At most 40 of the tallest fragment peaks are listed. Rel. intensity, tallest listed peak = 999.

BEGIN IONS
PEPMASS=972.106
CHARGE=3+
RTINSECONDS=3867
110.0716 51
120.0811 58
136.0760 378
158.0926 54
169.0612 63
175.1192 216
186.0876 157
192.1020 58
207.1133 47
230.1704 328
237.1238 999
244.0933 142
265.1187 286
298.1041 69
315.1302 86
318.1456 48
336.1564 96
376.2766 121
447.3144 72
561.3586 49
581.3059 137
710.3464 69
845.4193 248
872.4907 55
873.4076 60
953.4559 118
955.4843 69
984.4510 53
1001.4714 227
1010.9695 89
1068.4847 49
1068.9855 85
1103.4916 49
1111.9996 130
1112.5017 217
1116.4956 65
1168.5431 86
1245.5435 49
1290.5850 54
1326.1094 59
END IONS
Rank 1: TYANELSDDTDSK(tmt)EDQYESTFAR, 0.99
Mods: a TMT 6/10/11-plex tag on K13
Formula: C120[13C]4H185N30[15N]O50
Calculated mass: 2913.2991 Da
Bond coverage: 15 of 22
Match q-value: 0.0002
From protein: Otefin (Ote, P20240)
Location: 315-337
Precursor neutral mass: 2913.296 Da
Order not shown by the fragments: T1-Y2, N4-E5, T10-D11, S12-K13, S19-A22
Peak labels: 120.0811 = immonium F, 136.0760 = immonium Y, 158.0926 = y1-NH3, 175.1192 = y1, 186.0876 = internal-AN, 230.1704 = whole tag, 237.1238 = a2, 244.0933 = internal-NE, 265.1187 = b2, 315.1302 = internal-ANE, 318.1456 = b3-H2O, 336.1564 = b3, 581.3059 = y5, 710.3464 = y6, 845.4193 = y12²⁺, 873.4076 = y7, 953.4559 = y14²⁺, 984.4510 = y8-NH3, 1001.4714 = y8, 1010.9695 = y15²⁺, 1068.4847 = y16²⁺, 1068.9855 = y16²⁺+i, 1103.4916 = y17-NH3²⁺, 1111.9996 = y17²⁺, 1112.5017 = y17²⁺+i, 1116.4956 = y9, 1168.5431 = y18²⁺, 1245.5435 = y10

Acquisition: Sample origin: Drosophila melanogaster. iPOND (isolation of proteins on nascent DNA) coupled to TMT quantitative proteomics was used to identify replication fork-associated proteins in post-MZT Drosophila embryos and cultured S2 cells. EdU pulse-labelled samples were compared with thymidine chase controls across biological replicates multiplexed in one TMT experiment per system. The sample: extract: iPOND streptavidin pull-down of EdU-labelled nascent chromatin; multiplexed conditions: EdU pulse and thymidine chase replicates. Proteins were proteolysed with trypsin. Peptide fragmentation: HCD.